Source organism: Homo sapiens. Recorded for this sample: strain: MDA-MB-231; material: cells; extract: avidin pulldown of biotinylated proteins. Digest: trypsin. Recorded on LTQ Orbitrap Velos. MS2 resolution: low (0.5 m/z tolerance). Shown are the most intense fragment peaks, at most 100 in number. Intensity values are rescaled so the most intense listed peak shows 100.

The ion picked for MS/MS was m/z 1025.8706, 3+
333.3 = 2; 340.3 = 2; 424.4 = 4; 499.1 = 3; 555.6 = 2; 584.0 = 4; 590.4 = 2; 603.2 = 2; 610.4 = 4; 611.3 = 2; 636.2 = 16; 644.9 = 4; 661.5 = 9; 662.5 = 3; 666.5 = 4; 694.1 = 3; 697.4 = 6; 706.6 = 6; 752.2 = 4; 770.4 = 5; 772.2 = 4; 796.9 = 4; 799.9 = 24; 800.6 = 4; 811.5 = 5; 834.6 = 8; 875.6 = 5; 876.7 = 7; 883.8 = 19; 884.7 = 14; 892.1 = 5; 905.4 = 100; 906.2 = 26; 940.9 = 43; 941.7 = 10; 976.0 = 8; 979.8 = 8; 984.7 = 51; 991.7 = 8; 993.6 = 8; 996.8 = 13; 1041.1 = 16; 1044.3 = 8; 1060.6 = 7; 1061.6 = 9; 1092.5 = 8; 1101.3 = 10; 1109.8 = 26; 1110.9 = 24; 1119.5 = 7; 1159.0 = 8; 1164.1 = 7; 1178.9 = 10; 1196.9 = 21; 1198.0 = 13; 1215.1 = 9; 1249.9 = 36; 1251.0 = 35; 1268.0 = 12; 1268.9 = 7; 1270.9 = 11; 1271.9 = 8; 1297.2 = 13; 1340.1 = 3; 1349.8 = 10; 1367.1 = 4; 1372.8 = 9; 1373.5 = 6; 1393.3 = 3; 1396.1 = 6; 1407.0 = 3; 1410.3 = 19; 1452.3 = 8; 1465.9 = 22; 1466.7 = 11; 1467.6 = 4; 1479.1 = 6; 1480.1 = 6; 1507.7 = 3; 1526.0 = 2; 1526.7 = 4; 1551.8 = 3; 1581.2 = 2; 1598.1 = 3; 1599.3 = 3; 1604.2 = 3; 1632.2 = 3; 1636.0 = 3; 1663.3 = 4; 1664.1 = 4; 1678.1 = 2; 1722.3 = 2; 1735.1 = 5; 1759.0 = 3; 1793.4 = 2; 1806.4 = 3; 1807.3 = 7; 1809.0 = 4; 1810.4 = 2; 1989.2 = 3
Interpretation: (+57.02)-TVLLSIQALLSAPNPDDPLANDVAEQWK
Estimated probability: 0.40
Could also be: other (prob. 0.60)
Interpreted peaks: 333.3 y2, 590.4 y4, 636.2 y11^2+, 661.5 y5, 662.5 y5 iso1, 666.5 b6-18, 875.6 y7, 883.8 b8, 884.7 b8 iso1, 905.4 y16^2+, 940.9 y17^2+, 979.8 b9-17, 996.8 b9, 1044.3 b20^2+, 1060.6 y9, 1101.3 b21^2+, 1109.8 b10, 1159.0 b22^2+, 1178.9 b11-18, 1196.9 b11 or y22^2+, 1249.9 b12-18, 1251.0 b12-18 iso1, 1268.0 b12, 1268.9 b12 iso1, 1270.9 y11, 1271.9 y11 iso1, 1479.1 b14, 1480.1 b14 iso1, 1598.1 y14, 1599.3 y14 iso1, 1809.0 y16